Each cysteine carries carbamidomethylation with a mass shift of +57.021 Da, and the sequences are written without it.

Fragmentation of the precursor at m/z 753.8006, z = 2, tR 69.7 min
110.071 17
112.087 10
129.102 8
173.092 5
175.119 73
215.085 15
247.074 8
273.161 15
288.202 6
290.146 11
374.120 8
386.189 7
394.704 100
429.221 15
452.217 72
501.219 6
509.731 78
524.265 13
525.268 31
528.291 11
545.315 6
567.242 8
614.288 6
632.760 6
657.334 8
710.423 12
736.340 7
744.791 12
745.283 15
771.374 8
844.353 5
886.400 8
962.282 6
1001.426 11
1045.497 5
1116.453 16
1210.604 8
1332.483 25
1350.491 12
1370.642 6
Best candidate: no confident match
Measured neutral mass: 1505.587 Da

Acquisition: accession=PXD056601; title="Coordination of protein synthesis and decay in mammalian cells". Sample organism: Mus musculus. Digestion of the proteins employed trypsin. Instrument: Orbitrap Exploris 480; fragmentation: HCD.